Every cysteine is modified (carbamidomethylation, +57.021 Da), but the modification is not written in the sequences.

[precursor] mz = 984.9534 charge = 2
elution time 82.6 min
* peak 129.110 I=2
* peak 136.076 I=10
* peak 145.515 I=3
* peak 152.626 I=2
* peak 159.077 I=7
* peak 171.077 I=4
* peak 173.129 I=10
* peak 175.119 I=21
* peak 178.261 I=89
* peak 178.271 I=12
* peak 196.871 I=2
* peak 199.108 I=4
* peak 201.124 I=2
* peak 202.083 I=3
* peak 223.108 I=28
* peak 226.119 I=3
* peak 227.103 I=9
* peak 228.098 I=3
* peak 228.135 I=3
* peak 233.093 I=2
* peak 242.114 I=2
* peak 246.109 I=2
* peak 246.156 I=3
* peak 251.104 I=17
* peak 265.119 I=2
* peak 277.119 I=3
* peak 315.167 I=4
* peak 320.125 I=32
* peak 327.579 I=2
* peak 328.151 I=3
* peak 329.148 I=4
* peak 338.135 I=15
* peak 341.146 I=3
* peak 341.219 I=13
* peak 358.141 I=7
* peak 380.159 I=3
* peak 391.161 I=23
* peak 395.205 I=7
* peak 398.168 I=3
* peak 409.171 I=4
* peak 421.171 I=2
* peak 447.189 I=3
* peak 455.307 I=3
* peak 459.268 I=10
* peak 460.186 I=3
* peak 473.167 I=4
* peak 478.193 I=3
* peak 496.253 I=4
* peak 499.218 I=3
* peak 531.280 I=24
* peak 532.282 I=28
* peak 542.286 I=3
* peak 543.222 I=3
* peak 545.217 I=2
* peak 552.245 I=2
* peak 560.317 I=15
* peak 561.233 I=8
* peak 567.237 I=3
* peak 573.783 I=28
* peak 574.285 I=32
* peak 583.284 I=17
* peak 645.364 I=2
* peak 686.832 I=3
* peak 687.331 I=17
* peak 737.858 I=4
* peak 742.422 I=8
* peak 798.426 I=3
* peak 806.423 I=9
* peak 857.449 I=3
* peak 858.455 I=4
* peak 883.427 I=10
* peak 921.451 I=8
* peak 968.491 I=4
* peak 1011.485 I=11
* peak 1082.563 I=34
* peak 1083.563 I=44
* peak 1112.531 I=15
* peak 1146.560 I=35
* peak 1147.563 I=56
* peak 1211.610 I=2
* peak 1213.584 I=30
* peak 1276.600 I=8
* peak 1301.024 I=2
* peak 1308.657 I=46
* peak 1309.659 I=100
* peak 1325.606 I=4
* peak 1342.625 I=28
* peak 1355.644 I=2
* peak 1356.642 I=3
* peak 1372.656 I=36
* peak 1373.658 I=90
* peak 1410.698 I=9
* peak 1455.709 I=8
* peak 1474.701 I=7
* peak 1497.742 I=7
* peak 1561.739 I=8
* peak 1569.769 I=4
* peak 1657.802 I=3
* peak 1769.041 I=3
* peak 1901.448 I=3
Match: SYSASTPEPQDM[+15.9949]VTGNIR 99%
Molecular formula: C81H129N23O32S
Calculated monoisotopic mass: 1967.8895 Da
Mass error: +1.4 ppm
Explained intensity: 39%
Protein match: Hypothetical conserved protein (RHE_PE00046, Q2K041)
Species: Rhizobium etli
Peak identities:
175.119,y1
459.268,y4
560.317,y5
806.423,y7
921.451,y8
1146.560,y10
573.783,y10++
1372.656,y12
686.832,y12++
251.104,b2
338.135,b3
409.171,b4
742.422,y7-CH4SO
857.449,y8-CH4SO
1082.563,y10-CH4SO
1211.610,y11-CH4SO
1308.657,y12-CH4SO
233.093,b2-H2O
320.125,b3-H2O
391.161,b4-H2O
478.193,b5-H2O
223.108,a2
228.098,SAS-H2O internal
246.109,SAS internal
328.151,TPE internal
341.146,PQD internal
136.076,imm. Y
574.285,y10++ isotope
1083.563,y10-CH4SO isotope

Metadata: Source organism: Rhizobium etli CFN 42. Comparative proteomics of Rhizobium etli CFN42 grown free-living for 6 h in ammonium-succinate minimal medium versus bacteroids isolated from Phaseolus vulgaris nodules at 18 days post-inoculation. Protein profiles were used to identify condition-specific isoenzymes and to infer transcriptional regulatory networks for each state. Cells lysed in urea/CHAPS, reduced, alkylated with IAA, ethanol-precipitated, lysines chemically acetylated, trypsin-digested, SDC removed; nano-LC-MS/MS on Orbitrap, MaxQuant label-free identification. Sample conditions: strain: CFN42; material: free-living cells; setting: free-living culture; time: 6 h growth; medium: minimal medium with ammonium chloride and succinate. The proteins were cleaved with trypsin. Fragmentation: HCD; instrument: LTQ.